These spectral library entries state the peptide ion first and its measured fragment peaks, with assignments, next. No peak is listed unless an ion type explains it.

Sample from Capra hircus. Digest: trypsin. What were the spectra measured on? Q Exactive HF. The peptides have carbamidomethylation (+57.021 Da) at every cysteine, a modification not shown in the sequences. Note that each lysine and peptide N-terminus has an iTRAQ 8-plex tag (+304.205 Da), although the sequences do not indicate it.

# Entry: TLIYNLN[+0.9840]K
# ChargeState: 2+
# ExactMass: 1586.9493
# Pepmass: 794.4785
m/z | Abund % | Ion
136.075 | 47 | Imm-Y
305.209 | 34 | whole tag
406.257 | 67 | b1
451.314 | 85 | y1
491.351 | 27 | a2
501.331 | 31 | b2-18
519.341 | 100 | b2
566.347 | 22 | y2
604.433 | 22 | a3
614.414 | 15 | b3-18
632.423 | 80 | b3
679.428 | 10 | y3
909.530 | 26 | b5
956.525 | 19 | y5
1069.610 | 13 | y6
1137.632 | 18 | b7
$$$$
ID confidence: secure, 99%

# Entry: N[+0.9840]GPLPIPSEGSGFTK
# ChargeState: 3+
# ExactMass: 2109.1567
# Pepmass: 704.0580
m/z | Abund % | Ion
102.055 | 13 | Imm-E
157.097 | 27 | int PS-28
167.081 | 20 | int PS-18
183.149 | 18 | int PL-28
185.092 | 21 | int PS
211.145 | 7 | int PL
217.082 | 7 | int SE
274.104 | 5 | int SEG
296.124 | 12 | int PSE-18
305.210 | 17 | whole tag
314.134 | 8 | int PSE
420.236 | 81 | b1
451.314 | 36 | y1
477.258 | 60 | b2
552.362 | 34 | y2
574.309 | 6 | b3
607.325 | 8 | y9^2
659.403 | 22 | a4
669.386 | 10 | b4-18
687.394 | 100 | b4
699.432 | 6 | y3
756.454 | 16 | y4
784.442 | 14 | b5
843.475 | 6 | y5
869.539 | 18 | a6
897.536 | 24 | b6
900.504 | 18 | y6
1029.545 | 8 | y7
1098.567 | 6 | y8-18
1116.584 | 11 | y8
1213.632 | 11 | y9
$$$$
ID confidence: secure, 99%